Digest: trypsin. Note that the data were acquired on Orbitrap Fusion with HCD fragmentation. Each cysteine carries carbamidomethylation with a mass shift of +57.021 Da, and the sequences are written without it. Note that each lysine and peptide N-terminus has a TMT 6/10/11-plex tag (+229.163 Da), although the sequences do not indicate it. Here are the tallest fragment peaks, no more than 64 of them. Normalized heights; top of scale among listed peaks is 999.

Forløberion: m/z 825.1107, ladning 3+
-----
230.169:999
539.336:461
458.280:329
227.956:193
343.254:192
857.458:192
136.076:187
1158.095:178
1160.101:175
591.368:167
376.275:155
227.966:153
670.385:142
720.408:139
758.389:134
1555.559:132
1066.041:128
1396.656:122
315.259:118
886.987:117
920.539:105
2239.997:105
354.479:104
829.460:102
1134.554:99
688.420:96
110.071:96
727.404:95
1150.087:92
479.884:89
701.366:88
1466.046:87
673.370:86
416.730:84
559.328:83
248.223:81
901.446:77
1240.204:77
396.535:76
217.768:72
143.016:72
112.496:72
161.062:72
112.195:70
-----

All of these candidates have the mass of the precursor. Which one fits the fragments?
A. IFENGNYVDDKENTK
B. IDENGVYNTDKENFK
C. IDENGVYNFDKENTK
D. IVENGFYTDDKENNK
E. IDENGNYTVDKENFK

C. b and y ion matches: 7 for A, 11 for B, 15 for C, 3 for D and 7 for E.

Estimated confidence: 0.99
Marked peaks: 136.076 = imm. Y | 230.169 = whole tag | 315.259 = a1 | 343.254 = b1 | 376.275 = y1 | 458.280 = b2 | 539.336 = y5 2+ | 559.328 = a3 | 591.368 = y3 | 670.385 = y7 2+ | 673.370 = a4 | 701.366 = b4 | 720.408 = y4 | 727.404 = y8 2+ | 758.389 = b5 | 829.460 = a6 | 857.458 = b6 | 886.987 = y11 2+ | 1066.041 = y14 2+ | 1134.554 = b8 | 1396.656 = b10